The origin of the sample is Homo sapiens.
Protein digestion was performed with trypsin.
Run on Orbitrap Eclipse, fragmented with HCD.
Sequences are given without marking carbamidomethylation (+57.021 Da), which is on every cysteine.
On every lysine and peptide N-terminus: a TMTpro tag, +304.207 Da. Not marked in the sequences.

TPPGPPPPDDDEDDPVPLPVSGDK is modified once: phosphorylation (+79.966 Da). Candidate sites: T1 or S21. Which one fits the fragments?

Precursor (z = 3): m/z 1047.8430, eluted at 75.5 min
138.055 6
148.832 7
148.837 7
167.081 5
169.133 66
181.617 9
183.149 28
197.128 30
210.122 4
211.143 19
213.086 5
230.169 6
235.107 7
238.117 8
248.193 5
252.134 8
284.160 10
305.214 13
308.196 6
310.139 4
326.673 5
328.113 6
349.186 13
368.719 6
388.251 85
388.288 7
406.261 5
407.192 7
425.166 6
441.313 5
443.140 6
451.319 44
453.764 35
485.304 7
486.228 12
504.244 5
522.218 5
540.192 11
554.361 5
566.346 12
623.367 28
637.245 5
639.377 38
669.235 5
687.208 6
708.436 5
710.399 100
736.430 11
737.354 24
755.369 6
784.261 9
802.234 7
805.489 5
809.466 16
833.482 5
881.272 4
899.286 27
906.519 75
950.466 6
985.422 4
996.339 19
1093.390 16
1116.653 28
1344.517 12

T1 fits y6++ at 453.764, y4 at 710.399 and y6 at 906.519; the alternative, S21, fails to. Modification site T1, peptide T(+79.97)PPGPPPPDDDEDDPVPLPVSGDK.

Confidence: confident, 99%
Ions assigned:
451.319  y1
566.346  y2
623.367  y3
710.399  y4
809.466  y5
906.519  y6
453.764  y6++
1116.653  y8
486.228  b1
737.354  b4
485.304  b2-H3PO4
639.377  b4-H3PO4
736.430  b5-H3PO4
833.482  b6-H3PO4
169.133  int(PV-CO)
183.149  int(PL-CO)
197.128  int(PV)
211.143  int(PL)
213.086  int(PD)
252.134  int(PPG)
284.160  int(PVS)
308.196  int(PLP)
310.139  int(PPD)
328.113  int(PDD)
349.186  int(PPGP)
407.192  int(PPPD)
425.166  int(PPDD)
443.140  int(PDDD)
504.244  int(PPPPD)
522.218  int(PPPDD)
540.192  int(PPDDD)
637.245  int(PPPDDD)
669.235  int(PPDDDE)
687.208  int(PDDDED)
305.214  cleaved tag